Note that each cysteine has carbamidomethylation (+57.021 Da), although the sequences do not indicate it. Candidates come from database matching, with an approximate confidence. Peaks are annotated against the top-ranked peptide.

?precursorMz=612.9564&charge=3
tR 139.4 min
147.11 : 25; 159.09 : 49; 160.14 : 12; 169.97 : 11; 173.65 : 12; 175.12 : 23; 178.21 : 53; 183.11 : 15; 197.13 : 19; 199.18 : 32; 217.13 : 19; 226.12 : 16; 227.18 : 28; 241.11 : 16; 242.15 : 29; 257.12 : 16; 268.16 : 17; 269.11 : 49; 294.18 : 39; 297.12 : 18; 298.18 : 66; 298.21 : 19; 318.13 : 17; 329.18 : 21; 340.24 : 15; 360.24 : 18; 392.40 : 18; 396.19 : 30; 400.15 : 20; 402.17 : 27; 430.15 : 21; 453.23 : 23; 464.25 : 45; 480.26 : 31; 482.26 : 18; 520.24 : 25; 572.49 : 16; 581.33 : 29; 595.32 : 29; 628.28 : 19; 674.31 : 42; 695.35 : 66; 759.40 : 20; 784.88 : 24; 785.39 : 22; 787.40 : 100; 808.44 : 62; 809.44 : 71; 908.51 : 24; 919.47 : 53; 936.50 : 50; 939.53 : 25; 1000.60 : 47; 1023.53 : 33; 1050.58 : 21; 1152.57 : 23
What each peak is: immonium W 159.09, y1 175.12, a2 241.11, b2 269.11, b3 400.15, y3 453.23, y4 581.33, y12(2+) 784.88, y6 809.44, y7 908.51, y8 1023.53, y9 1152.57
Putative IDs:
1. MHMWVEDVLDKFMR	0.99
PTMs: none; Elemental formula: C82H125N21O21S3; Theoretical neutral mass: 1835.8521 Da; Mass error: -2.6 ppm; Explained intensity: 23%; Source protein: Prenylcysteine oxidase 1 (PCYOX1, Q9UHG3); Protein's organism: Homo sapiens; Stretches of unproven order: M1-H2, W4-V5, L9-D10, F12-M13

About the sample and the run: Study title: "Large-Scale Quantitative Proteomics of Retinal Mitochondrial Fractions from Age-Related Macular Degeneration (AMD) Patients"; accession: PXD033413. Derived from Homo sapiens. Protease: trypsin. The mass spectrometer was Orbitrap Fusion Lumos.